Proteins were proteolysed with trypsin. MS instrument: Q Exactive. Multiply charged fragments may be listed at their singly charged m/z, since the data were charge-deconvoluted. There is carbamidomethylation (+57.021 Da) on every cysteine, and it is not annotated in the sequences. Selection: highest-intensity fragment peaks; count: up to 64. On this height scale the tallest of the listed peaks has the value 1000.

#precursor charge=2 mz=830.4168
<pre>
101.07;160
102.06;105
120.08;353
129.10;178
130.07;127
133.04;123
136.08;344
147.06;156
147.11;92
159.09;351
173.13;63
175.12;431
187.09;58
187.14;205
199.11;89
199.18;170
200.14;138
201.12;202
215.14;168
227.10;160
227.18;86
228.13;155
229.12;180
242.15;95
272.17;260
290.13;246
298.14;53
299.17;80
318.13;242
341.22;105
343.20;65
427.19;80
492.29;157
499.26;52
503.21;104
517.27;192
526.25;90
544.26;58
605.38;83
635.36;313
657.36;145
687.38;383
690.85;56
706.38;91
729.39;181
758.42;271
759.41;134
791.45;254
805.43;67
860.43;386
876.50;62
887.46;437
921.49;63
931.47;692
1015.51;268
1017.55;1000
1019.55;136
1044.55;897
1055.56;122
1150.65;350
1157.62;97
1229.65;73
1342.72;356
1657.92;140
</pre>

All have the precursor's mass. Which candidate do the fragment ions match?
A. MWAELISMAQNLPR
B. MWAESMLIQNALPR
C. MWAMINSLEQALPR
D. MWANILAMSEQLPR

Option D. Matched ions (b and y): 4 for A, 4 for B, 4 for C and 8 for D.

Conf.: very high
Ions assigned: 101.07 is immonium Q, 102.06 is immonium E, 159.09 is immonium W, 175.12 is y1, 272.17 is y2, 290.13 is a2, 299.17 is internal ANI, 318.13 is b2, 341.22 is internal NIL, 503.21 is b4, 729.39 is y6, 860.43 is y7, 1044.55 is y9, 1342.72 is y12